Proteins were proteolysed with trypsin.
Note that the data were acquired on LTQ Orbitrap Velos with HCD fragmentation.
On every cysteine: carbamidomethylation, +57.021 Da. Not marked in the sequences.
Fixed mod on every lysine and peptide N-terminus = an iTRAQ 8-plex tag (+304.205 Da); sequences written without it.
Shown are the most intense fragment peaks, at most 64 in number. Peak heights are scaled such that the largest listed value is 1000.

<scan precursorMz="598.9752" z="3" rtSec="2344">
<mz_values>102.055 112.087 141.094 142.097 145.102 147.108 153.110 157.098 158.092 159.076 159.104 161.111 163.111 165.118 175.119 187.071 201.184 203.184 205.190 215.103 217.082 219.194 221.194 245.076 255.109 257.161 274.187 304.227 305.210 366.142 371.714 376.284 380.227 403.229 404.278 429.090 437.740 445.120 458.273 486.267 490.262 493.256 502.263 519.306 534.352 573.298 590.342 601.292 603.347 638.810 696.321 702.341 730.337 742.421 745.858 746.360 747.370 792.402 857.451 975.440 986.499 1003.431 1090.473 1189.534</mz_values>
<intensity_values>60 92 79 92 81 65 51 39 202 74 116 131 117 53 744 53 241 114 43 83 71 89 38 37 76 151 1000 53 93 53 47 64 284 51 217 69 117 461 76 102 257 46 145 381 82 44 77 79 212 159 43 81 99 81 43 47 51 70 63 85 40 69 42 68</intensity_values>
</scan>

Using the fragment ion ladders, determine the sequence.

The precursor ion (m/z 598.9752, charge 3+) has a neutral mass of 1793.904 Da.

y series, read from the C-terminus, beginning at water plus a proton (19.018):
y1 175.119: +156.101 = R
y2 274.187: +99.068 = V
y3 403.229: +129.042 = E
y4 490.262: +87.033 = S
y5 603.347: +113.085 = L/I
What is left from the last y ion to MH+: 1191.56 = residues left unassigned

The b ions, taken from the N-terminus, build up from a proton (1.007):
b1 404.278: +403.271 = V with the terminal +304.21
b2 519.306: +115.028 = D
b3 590.342: +71.036 = A
b5 792.402: +202.060 = a gap that could be A + M, or D + S

b 792.402 plus y 603.347 differs from the neutral mass plus two protons by 400.17 = residues left unassigned

Sequence with mass gaps: VDA<202.060><400.17>LSEVR. L = Leu or Ile.

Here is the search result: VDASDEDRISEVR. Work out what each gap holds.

202.060 = SD (calculated 202.059)
400.17 = EDR (calculated 400.171)
Peptide mass: 1793.906 Da (calculated).

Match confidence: 0.99
Annotation: 102.055 imm E, 112.087 imm R-NH3, 158.092 y1-NH3, 159.076 internal-AS, 175.119 y1, 187.071 internal-DA, 217.082 internal-SE, 245.076 internal-DE, 257.161 y2-NH3, 274.187 y2, 305.210 intact tag, 371.714 y6-NH3++, 376.284 a1, 380.227 y6++, 403.229 y3, 404.278 b1, 437.740 y7++, 486.267 internal-RISE, 490.262 y4, 493.256 y8-H2O++, 502.263 y8++, 519.306 b2, 590.342 b3, 603.347 y5, 638.810 y11++, 696.321 y12++, 742.421 y6-NH3, 792.402 b5, 857.451 y7-NH3, 986.499 y8-NH3